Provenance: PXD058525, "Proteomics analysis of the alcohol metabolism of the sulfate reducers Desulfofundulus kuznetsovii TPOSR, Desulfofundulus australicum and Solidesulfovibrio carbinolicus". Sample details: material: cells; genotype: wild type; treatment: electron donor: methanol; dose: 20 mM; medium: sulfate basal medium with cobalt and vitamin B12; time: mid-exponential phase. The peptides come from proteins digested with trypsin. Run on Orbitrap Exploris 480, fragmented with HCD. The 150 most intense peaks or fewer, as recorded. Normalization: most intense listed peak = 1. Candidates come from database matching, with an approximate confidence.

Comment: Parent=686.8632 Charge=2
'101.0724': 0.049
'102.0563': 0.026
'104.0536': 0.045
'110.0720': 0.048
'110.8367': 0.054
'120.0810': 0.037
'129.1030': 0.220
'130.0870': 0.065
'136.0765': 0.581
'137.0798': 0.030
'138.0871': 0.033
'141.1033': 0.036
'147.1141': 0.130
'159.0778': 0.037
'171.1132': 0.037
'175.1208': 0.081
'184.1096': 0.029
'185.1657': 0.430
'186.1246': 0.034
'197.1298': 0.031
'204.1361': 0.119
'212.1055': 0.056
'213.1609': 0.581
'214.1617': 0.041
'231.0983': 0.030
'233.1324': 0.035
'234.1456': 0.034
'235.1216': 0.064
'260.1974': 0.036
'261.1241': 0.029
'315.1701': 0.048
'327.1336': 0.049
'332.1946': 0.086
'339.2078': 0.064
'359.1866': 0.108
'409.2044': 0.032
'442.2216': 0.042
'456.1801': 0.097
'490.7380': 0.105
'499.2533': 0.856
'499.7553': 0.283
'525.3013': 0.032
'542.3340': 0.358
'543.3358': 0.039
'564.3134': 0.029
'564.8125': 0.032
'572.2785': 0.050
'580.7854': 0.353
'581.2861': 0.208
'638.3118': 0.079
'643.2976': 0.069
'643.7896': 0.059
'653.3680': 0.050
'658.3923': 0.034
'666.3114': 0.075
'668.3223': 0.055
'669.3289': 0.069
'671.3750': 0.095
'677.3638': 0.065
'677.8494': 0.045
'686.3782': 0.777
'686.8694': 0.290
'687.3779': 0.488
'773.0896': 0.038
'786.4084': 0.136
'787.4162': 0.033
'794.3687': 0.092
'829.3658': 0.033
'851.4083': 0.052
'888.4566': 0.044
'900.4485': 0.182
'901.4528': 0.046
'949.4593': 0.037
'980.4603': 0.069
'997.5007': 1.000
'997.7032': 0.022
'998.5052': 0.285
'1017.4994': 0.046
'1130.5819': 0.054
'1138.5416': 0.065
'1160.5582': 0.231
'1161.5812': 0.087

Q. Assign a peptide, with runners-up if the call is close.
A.
  VLYPNDEPIQGK (prob. 99%)

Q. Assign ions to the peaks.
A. 101.0724: imm. Q, 102.0563: imm. E, 129.1030: y1-H2O, 130.0870: y1-NH3, 136.0765: imm. Y, 137.0798: imm. Y isotope, 147.1141: y1, 184.1096: PN-CO internal, 185.1657: a2, 186.1246: y2-H2O, 204.1361: y2, 212.1055: PN internal, 213.1609: b2, 214.1617: b2 isotope, 261.1241: YP internal, 315.1701: y3-NH3, 327.1336: PND internal, 332.1946: y3, 490.7380: y9-NH3++, 499.2533: y9++, 499.7553: y9++ isotope, 525.3013: y5-NH3, 542.3340: y5, 543.3358: y5 isotope, 572.2785: y10-NH3++, 580.7854: y10++, 581.2861: y10++ isotope, 653.3680: y6-H2O, 666.3114: PNDEPI internal, 671.3750: y6, 786.4084: y7, 787.4162: y7 isotope, 900.4485: y8, 901.4528: y8 isotope, 997.5007: y9, 998.5052: y9 isotope, 1160.5582: y10

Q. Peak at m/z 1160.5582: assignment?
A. The annotation at m/z 1160.5582 is y10, which stands for the last 10 residues (YPNDEPIQGK), charge 1+.

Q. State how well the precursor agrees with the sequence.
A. Compared with the calculated m/z (686.8590), the error amounts to +6.1 ppm.

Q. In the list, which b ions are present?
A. b2.

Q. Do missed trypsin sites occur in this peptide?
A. The peptide contains none.